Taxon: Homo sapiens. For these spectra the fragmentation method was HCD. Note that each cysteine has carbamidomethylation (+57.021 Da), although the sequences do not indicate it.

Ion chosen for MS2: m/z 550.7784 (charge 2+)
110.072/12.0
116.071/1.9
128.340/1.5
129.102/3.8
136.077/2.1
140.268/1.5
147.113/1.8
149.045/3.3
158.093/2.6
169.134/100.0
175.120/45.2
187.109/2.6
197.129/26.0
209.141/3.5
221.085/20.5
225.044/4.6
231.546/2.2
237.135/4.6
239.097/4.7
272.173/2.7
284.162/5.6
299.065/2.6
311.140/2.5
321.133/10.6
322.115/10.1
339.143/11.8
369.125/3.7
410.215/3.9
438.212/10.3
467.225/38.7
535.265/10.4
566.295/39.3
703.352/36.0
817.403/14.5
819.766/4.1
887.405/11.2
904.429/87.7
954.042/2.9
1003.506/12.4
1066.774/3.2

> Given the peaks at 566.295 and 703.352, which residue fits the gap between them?
The residue mass of histidine (H) is 137.059, which matches the gap of 137.057.

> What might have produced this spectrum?
PVSNHVYER
Probability: 0.99

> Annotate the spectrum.
110.072  H immonium
136.077  Y immonium
158.093  y1-NH3
169.134  a2
175.120  y1
187.109  internal-VS
197.129  b2
209.141  internal-HV-CO
237.135  internal-HV
284.162  b3
321.133  internal-SNH-H2O
339.143  internal-SNH
438.212  internal-VSNH
467.225  y3
535.265  b5
566.295  y4
703.352  y5
817.403  y6
887.405  y7-NH3
904.429  y7
1003.506  y8

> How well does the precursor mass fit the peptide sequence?
Calc. m/z 550.7778, error +1.1 ppm.

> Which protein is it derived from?
Pre-mRNA-processing factor 19 (PRPF19, Q9UMS4), residues 19 to 27.

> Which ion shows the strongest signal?
What appears at m/z 169.134 is a2, namely the first 2 residues (PV), charge 1+, minus CO.

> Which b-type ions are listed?
b2, b3 and b5.